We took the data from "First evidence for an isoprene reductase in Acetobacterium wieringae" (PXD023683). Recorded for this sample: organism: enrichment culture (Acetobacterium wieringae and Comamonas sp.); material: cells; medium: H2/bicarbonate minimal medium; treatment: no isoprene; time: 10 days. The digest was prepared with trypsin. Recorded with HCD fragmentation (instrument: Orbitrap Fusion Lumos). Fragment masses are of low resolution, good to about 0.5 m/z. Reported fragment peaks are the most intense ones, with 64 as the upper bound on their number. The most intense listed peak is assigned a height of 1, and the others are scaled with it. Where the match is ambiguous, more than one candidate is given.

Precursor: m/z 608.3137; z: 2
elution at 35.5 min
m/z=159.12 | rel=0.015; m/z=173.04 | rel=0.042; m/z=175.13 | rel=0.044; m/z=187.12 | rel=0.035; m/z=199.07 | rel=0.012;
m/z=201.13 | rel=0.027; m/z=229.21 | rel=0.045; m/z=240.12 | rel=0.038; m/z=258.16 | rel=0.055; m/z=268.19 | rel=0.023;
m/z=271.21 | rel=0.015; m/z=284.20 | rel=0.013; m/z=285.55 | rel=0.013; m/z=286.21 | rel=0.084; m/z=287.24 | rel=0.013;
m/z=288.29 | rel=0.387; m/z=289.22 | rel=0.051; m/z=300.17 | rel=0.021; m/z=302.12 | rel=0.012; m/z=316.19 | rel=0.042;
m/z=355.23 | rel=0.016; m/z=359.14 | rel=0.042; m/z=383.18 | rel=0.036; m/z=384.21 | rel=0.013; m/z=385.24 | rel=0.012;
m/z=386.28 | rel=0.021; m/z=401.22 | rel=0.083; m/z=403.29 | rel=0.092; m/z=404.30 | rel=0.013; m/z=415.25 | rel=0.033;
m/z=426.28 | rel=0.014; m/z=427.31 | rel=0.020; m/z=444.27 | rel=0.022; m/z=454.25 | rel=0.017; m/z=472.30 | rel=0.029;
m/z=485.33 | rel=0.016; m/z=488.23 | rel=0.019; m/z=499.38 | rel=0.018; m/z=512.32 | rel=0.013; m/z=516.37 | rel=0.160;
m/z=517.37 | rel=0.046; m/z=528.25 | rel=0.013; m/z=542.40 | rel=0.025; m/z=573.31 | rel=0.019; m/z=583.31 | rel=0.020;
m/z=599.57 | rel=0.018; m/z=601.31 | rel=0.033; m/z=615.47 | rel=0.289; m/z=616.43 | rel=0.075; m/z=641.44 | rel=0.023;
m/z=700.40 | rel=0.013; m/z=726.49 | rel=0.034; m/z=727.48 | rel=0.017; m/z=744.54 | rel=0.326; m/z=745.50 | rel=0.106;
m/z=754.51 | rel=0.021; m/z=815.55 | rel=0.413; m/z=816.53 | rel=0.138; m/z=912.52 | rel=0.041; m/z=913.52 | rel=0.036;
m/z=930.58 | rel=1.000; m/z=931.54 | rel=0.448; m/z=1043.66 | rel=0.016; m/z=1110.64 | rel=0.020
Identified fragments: 175.13 (y1), 288.29 (y2), 403.29 (y3), 516.37 (y4), 615.47 (y5), 744.54 (y6), 815.55 (y7), 930.58 (y8), 173.04 (b2), 286.21 (b3), 401.22 (b4), 472.30 (b5), 601.31 (b6), 700.40 (b7), 386.28 (y3-17), 726.49 (y6-18), 912.52 (y8-18), 268.19 (b3-18), 383.18 (b4-18), 258.16 (a3), 444.27 (a5), 404.30 (y3 M+1), 517.37 (y4 M+1), 616.43 (y5 M+1), 745.50 (y6 M+1), 816.53 (y7 M+1), 931.54 (y8 M+1)
ID: DGIDAEVIDLR
How sure: 99%
Chemical formula: C51H86N14O20; Calculated mass: 1214.6143 Da; Share of listed intensity explained: 83%; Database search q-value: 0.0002